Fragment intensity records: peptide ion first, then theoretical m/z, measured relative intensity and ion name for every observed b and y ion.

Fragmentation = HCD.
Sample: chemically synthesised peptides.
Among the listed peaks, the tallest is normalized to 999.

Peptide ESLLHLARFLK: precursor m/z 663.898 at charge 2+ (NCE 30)
(147.113,260) = y1
(217.082,150) = b2
(260.197,70) = y2
(330.166,390) = b3
(407.265,70) = y3
(442.777,509) = y7^2
(460.769,110) = b8^2
(499.319,290) = y8^2
(534.303,420) = b9^2
(555.861,160) = y9^2
(563.366,130) = y4
(580.309,260) = b5
(590.846,420) = b10^2
(599.377,180) = y10^2
(634.404,480) = y5
(693.393,160) = b6
(747.488,689) = y6
(764.430,60) = b7
(884.547,999) = y7
(920.531,70) = b8
(997.631,180) = y8
(1067.600,80) = b9
(1180.684,170) = b10

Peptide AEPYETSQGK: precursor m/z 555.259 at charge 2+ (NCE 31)
(147.113,20) = y1
(201.087,130) = b2
(204.134,40) = y2
(332.193,20) = y3
(406.693,10) = y7^2
(419.225,60) = y4
(455.219,999) = y8^2
(520.273,150) = y5
(649.315,340) = y6
(812.378,340) = y7
(909.431,380) = y8

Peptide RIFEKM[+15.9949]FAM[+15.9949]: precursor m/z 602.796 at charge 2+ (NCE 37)
(166.053,929) = y1
(237.090,589) = y2
(270.192,90) = b2
(330.148,10) = y5^2
(337.703,30) = b5^2
(384.159,90) = y3
(411.221,110) = b6^2
(417.261,210) = b3
(484.755,90) = b7^2
(520.273,50) = b8^2
(531.194,10) = y4
(546.303,729) = b4
(674.398,999) = b5
(821.434,90) = b6
(968.502,20) = b7
(1039.539,20) = b8

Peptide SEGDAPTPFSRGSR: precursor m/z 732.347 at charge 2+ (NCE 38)
(175.119,120) = y1
(217.082,170) = b2
(262.151,10) = y2
(274.103,50) = b3
(319.172,70) = y3
(389.130,100) = b4
(403.717,130) = y7^2
(454.241,10) = y8^2
(460.167,40) = b5
(502.767,210) = y9^2
(538.286,999) = y10^2
(562.306,20) = y5
(595.799,20) = y11^2
(624.310,100) = y12^2
(688.831,10) = y13^2
(806.427,70) = y7
(907.474,30) = y8
(1004.527,60) = y9
(1075.564,20) = y10
(1289.576,10) = b13

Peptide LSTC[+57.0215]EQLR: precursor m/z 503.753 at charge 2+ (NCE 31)
(175.119,140) = y1
(201.123,200) = b2
(288.203,90) = y2
(353.171,150) = y5^2
(403.695,170) = y6^2
(416.262,200) = y3
(545.304,490) = y4
(705.335,659) = y5
(806.383,889) = y6
(893.415,999) = y7

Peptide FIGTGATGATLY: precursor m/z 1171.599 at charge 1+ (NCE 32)
(182.081,155) = y1
(261.160,999) = b2
(295.165,394) = y2
(318.181,520) = b3
(419.229,408) = b4
(476.250,239) = b5
(547.287,633) = b6
(625.319,281) = y6
(648.335,450) = b7
(696.356,113) = y7
(705.357,267) = b8
(776.394,281) = b9
(877.441,183) = b10
(911.447,84) = y10

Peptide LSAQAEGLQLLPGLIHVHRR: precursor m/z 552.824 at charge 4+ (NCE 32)
(175.119,40) = y1
(201.123,20) = b2
(352.707,10) = y5^2
(362.221,90) = y9^3
(400.219,20) = b4
(471.256,20) = b5
(494.302,40) = y8^2
(542.828,999) = y9^2
(599.370,180) = y10^2
(600.299,10) = b6
(655.912,230) = y11^2
(657.320,70) = b7
(719.941,110) = y12^2
(770.404,40) = b8
(804.994,30) = y14^2
(898.463,80) = b9
(905.034,20) = y16^2
(1011.547,30) = b10

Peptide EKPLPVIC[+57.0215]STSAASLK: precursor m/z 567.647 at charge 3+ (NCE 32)
(147.113,869) = y1
(245.155,50) = y5^2
(258.145,519) = b2
(260.197,669) = y2
(283.171,140) = b5^2
(288.671,10) = y6^2
(332.705,50) = b6^2
(339.195,40) = y7^2
(347.229,200) = y3
(355.198,90) = b3
(382.711,250) = y8^2
(389.247,40) = b7^2
(418.266,180) = y4
(462.726,210) = y9^2
(468.282,200) = b4
(469.262,60) = b8^2
(489.303,220) = y5
(519.268,400) = y10^2
(565.334,70) = b5
(568.803,120) = y11^2
(576.335,509) = y6
(617.329,769) = y12^2
(664.403,679) = b6
(673.871,999) = y13^2
(677.383,470) = y7
(722.397,10) = y14^2
(764.415,999) = y8
(777.487,160) = b7
(786.445,80) = y15^2
(924.445,959) = y9
(1037.530,220) = y10
(1136.598,20) = y11
(1233.651,30) = y12
(1346.735,40) = y13

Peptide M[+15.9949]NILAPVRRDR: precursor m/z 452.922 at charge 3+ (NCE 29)
(175.119,711) = y1
(262.086,461) = b2
(375.170,269) = b3
(399.738,154) = y6^2
(435.257,480) = y7^2
(491.799,999) = y8^2
(548.341,423) = y9^2
(591.824,96) = b10^2
(602.348,192) = y4
(605.362,192) = y10^2